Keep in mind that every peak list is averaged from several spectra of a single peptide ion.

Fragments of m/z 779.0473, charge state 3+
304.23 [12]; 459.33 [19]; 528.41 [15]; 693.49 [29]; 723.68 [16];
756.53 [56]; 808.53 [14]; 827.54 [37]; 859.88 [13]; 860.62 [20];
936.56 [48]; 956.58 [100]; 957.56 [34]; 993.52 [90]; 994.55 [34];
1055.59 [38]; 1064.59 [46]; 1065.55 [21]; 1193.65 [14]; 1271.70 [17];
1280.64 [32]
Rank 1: RNSLGLDAEVSEAGENFSVGQR, 99%
Mods: none
Calculated mass: 2334.1200 Da
Order not shown by the fragments: R1-D7, E15-N16, F17-S18, V19-R22
Annotated peaks: 459.33 [y4]; 693.49 [y6]; 936.56 [y8]; 993.52 [y9]; 1064.59 [y10]; 1193.65 [y11]; 1280.64 [y12]; 756.53 [b7]; 827.54 [b8]; 956.58 [b9]; 1055.59 [b10]; 1271.70 [b12]; 957.56 [b9 isotope]; 994.55 [y9 isotope]; 1065.55 [y10 isotope]

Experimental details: The origin of the sample is Zea mays. Tandem mass spectra were obtained by HCD. Fragments were measured at unit resolution, so match them within 0.5 m/z.